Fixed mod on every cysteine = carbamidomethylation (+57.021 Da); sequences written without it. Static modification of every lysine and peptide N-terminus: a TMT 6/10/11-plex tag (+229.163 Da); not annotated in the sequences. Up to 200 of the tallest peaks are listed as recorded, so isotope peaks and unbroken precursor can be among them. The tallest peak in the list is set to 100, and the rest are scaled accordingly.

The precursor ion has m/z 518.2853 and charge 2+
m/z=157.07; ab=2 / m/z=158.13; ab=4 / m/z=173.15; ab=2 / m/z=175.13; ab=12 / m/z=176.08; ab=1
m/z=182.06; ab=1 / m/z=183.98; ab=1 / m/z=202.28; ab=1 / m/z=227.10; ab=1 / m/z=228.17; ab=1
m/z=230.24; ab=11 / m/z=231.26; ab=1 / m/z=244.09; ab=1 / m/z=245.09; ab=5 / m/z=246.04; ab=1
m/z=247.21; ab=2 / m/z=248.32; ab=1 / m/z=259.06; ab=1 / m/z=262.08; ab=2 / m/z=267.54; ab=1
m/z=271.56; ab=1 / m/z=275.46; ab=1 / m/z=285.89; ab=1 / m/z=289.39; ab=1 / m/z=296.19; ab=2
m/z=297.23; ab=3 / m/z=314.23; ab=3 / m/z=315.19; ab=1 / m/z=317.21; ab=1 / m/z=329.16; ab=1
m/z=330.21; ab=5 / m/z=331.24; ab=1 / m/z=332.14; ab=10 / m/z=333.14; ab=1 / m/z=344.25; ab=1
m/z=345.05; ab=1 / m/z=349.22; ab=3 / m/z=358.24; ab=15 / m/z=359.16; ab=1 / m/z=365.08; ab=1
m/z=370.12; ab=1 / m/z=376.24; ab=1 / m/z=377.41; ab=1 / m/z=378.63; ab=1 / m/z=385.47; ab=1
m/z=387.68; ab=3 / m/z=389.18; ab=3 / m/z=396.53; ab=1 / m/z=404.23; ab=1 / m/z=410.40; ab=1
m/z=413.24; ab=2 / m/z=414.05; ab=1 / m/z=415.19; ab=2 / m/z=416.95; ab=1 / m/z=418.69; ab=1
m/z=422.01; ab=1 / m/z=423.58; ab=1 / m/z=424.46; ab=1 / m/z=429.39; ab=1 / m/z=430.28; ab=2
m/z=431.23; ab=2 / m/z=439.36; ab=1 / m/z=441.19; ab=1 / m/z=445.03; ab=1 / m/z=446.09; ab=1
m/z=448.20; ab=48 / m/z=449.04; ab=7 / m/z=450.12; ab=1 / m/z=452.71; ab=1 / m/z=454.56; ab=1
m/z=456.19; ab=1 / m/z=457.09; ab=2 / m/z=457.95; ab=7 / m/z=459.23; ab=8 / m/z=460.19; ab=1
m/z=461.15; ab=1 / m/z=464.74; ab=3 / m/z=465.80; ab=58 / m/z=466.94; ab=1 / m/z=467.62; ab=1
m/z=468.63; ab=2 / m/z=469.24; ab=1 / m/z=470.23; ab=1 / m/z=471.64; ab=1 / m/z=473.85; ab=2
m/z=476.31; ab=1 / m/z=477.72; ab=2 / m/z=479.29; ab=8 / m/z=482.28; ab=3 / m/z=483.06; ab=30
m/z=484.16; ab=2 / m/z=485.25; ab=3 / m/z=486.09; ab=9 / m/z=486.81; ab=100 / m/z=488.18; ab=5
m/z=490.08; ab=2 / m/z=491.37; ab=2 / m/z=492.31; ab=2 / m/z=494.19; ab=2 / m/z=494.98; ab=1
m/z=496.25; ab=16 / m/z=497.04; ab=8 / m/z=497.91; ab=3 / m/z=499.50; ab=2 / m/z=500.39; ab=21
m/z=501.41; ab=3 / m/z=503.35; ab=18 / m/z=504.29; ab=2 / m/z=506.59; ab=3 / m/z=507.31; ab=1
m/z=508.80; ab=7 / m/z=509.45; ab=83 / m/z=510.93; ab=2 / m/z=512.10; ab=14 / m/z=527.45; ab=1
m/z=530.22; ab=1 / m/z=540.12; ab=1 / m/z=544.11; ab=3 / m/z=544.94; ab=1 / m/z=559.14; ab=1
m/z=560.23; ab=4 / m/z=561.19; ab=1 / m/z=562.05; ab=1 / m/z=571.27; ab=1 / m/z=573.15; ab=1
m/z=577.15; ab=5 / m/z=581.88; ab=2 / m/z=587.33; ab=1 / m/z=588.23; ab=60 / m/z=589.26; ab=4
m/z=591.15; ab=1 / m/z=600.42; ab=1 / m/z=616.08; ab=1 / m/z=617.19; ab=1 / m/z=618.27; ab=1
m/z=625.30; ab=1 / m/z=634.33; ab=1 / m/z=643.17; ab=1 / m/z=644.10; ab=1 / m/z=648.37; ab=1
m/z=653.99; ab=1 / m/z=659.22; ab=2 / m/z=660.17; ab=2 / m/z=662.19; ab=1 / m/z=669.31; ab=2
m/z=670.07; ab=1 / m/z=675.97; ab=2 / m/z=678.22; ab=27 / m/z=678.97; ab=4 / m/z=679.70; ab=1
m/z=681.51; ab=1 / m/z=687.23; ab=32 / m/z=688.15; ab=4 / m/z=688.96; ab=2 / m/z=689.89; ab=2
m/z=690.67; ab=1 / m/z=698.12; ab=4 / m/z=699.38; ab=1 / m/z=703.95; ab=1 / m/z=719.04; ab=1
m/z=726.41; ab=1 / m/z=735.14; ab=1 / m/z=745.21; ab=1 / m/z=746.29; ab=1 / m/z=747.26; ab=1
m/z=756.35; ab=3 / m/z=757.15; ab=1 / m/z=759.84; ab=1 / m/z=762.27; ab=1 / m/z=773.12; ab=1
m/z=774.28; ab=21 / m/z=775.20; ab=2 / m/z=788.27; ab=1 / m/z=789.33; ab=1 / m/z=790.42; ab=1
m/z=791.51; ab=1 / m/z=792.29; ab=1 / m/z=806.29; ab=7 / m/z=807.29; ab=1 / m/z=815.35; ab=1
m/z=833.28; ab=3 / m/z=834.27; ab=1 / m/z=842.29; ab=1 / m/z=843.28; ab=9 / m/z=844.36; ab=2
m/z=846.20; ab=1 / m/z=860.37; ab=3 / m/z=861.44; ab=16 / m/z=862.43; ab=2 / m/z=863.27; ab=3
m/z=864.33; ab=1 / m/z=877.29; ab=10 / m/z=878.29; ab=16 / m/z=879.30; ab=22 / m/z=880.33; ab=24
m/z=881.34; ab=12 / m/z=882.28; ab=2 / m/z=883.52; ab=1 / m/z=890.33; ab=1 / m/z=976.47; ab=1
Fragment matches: 175.13 y1 +R, 349.22 y3 +SS, 448.20 y4 +V, 577.15 y5 +E, 678.22 y6 +T, 358.24 b1 +Q, 459.23 b2 +T, 588.23 b3 +E, 687.23 b4 +V, 774.28 b5 +S, 861.44 b6 +S, 158.13 y1-17, 245.09 y2-17, 332.14 y3-17, 756.35 b5-18, 843.28 b6-18, 330.21 a1, 509.45 p-18^2, 359.16 b1 iso1, 449.04 y4 iso1, 460.19 b2 iso1, 589.26 b3 iso1, 688.15 b4 iso1, 775.20 b5 iso1, 844.36 b6-18 iso1, 862.43 b6 iso1
Top hit: QTEVSSR
Conf.: 0.99
Alternatives: none
Modified residues: only the fixed ones; Chemical formula: C39[13C]4H75N12[15N]O16; Precursor mass error: +0.1 ppm; Matched intensity: 39%; Cleavages seen: 6 of 6; From protein: Melanoma-associated antigen D1 (Tro, Q6DIC6); Protein positions: 345-351; Precursor neutral mass: 1034.556 Da

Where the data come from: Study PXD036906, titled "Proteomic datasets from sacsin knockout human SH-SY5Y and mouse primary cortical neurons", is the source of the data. The biological source of the sample is Mus musculus. Digested with trypsin. Acquired with CID fragmentation. Fragment tolerance: 0.5 m/z.